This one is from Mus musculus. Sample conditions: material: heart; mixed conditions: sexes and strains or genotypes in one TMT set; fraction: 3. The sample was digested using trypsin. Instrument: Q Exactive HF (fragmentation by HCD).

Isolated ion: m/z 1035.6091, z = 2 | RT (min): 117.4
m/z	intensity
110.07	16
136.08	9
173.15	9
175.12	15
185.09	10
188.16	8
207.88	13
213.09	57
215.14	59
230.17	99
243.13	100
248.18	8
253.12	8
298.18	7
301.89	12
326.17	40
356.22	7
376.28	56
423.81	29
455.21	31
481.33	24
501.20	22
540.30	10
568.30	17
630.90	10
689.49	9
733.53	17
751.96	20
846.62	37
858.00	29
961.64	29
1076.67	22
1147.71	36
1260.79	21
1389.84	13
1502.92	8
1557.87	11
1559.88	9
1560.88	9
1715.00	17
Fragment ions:
376.28  y1
733.53  y2
846.62  y3
961.64  y4
1076.67  y5
1147.71  y6
1260.79  y7
630.90  y7++
1389.84  y8
1502.92  y9
751.96  y9++
1715.00  y11
858.00  y11++
243.13  b2
356.22  b3
568.30  b5
215.14  a2
540.30  a5
185.09  internal PD-CO
213.09  internal PD
326.17  internal IPD
455.21  internal EIPD
230.17  whole tag
Best candidate: LEIPDLELADDLK[TMT6plex]K[TMT6plex] - 99%
Modified residues: a TMT 6/10/11-plex tag on K13 and a TMT 6/10/11-plex tag on K14
Elemental formula: C88[13C]8H162N18[15N]2O29
Matched intensity: 78%
Cleavages seen: 11 of 13
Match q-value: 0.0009
Species: Mus musculus